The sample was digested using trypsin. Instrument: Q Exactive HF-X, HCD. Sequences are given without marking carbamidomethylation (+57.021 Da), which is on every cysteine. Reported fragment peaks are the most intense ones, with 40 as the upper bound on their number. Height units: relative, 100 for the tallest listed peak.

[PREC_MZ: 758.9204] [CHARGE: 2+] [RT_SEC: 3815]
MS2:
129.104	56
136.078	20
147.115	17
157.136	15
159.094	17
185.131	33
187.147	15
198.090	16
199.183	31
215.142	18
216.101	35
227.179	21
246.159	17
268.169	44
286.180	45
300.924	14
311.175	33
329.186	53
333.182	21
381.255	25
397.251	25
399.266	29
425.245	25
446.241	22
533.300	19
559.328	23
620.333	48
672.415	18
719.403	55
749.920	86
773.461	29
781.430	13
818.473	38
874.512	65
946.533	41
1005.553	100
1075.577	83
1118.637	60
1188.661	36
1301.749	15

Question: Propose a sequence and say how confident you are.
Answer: QSLIEQVVSSLGEK
ID confidence: 0.90

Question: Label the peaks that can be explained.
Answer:
- 129.104: y1-H2O+
- 147.115: y1+
- 198.090: b2-H2O+
- 199.183: internal-LI-CO
- 216.101: b2+
- 227.179: internal-LI
- 311.175: b3-H2O+
- 329.186: b3+
- 333.182: y3+
- 425.245: b4-NH3+
- 533.300: y5+
- 620.333: y6+
- 719.403: y7+
- 749.920: parent-H2O++
- 818.473: y8+
- 946.533: y9+
- 1075.577: y10+
- 1188.661: y11+
- 1301.749: y12+
Another precursor seems to contribute: IATLLMTTLIAEAR [z=2] - b2+ 185.131, y2+ 246.159, b3+ 286.180, b4+ 399.266, y4+ 446.241, y5+ 559.328, y6+ 672.415, y7+ 773.461, y8+ 874.512, y9+ 1005.553, y10+ 1118.637